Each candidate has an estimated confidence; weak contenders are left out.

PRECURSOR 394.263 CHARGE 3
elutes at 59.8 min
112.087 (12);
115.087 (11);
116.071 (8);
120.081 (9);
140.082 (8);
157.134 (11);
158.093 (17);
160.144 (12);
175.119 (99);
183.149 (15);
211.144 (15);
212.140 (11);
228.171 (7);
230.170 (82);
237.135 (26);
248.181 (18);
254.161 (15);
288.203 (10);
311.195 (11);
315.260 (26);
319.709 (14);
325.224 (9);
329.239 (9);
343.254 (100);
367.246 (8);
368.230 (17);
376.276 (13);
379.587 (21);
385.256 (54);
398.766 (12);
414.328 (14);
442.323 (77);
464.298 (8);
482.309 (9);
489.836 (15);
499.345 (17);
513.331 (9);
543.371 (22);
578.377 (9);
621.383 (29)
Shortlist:
  [+229.1629]-LVTPRPLR - high
Monoisotopic mass: 1179.7655 Da
Precursor neutral mass: 1179.767 Da
Order taken from the database: P4-R5
Assigned peaks: 175.119: y1, 288.203: y2, 385.256: y3, 319.709: y5^2+, 343.254: b1, 442.323: b2, 543.371: b3, 398.766: b5^2+, 158.093: y1-NH3, 367.246: y3-H2O, 368.230: y3-NH3, 621.383: y5-NH3, 311.195: y5-NH3^2+, 315.260: a1, 414.328: a2, 183.149: internal-PL-CO, 211.144: internal-PL, 254.161: internal-PR, 464.298: internal-PRPL, 112.087: Imm-R-NH3, 230.170: intact tag

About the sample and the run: The specimen is from Emiliania huxleyi. Proteins were subjected to digestion with trypsin. Data were collected with HCD fragmentation on Q Exactive HF.